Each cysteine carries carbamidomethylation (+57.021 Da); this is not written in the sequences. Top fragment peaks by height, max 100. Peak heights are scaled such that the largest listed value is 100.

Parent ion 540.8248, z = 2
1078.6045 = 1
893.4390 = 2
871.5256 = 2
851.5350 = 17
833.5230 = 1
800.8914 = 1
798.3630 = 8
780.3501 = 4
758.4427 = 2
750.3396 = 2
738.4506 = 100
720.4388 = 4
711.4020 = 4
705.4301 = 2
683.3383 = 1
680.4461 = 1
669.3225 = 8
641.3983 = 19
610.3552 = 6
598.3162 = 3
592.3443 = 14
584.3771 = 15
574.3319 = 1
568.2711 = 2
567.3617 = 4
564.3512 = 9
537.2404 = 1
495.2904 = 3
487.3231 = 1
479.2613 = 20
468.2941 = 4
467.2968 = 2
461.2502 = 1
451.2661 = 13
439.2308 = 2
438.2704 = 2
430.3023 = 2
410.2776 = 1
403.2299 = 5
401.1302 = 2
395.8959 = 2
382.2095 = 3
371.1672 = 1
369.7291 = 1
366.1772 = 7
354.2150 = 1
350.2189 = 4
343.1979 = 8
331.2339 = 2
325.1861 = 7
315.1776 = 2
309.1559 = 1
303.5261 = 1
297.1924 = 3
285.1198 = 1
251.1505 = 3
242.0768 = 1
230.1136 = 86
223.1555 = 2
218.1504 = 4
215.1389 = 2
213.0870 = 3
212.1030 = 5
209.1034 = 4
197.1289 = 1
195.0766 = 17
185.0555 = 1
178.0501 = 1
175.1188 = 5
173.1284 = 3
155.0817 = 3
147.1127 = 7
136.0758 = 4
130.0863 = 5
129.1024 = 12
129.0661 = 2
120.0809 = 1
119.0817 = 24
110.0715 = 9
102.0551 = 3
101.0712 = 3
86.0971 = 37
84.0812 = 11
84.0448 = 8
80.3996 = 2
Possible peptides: {"TQLPGPGGIIK": 0.99}
Error: +1.1 ppm; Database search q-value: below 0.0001; Neutral mass: 1079.635 Da; Order taken from the database: T1-Q2, G8-I10
Peak annotations: y1 +K 147.1127; y4 +GII 430.3023; y5 +G 487.3231; y6 +P 584.3771; y7 +G 641.3983; y8 +P 738.4506; y8^2 369.7291; y9 +L 851.5350; b2 +TQ 230.1136; b3 +L 343.1979; y1-18 129.1024; y1-17 130.0863; b2-18 212.1030; b2-17 213.0870; b3-18 325.1861; b5-18 479.2613; internal PG 155.0817; internal PGPG 309.1559; internal PGPGG 366.1772; internal PGGII 438.2704; imm Q-17 84.0448; imm K-17 84.0812; imm L/I 86.0971; imm Q 101.0712
Further peaks fit a co-eluting peptide: SDKGPILLETETYR (3+), giving y1 175.1188; y3 439.2308; y4 568.2711; b6 598.3162; y5 669.3225; b7 711.4020; y6 798.3630

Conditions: Species: Schistosoma mansoni. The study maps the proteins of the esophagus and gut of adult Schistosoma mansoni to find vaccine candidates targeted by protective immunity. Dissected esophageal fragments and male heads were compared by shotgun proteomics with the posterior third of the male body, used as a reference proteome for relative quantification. Proteolytic enzyme: trypsin.